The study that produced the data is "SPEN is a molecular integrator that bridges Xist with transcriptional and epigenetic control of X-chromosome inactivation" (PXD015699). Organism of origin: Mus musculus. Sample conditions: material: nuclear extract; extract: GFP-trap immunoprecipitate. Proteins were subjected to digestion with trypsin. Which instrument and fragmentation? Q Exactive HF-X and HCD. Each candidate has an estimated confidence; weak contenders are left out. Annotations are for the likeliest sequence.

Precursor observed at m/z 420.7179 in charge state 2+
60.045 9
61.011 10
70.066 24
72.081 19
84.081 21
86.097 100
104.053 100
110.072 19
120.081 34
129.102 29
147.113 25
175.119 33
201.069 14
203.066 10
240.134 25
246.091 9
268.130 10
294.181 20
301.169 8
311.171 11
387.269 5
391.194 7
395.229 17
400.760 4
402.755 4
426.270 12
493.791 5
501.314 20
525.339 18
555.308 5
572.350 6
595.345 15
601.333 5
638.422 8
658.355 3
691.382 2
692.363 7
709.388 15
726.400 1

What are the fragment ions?
147.113	y1+ +K
294.181	y2+ +F
395.229	y3+ +T
595.345	y5+ +SL
709.388	y6+ +N
246.091	b2+ +MN
129.102	y1-H2O+
691.382	y6-H2O+
692.363	y6-NH3+
60.045	immonium S
84.081	immonium K-NH3
86.097	immonium L/I
104.053	immonium M
120.081	immonium F

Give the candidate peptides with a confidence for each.
MNSLTFK (confidence 0.99)

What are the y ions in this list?
y1, y2, y3, y5 and y6.

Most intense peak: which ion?
The ion observed at m/z 86.097 is immonium L/I. It represents the immonium ion of leucine or isoleucine.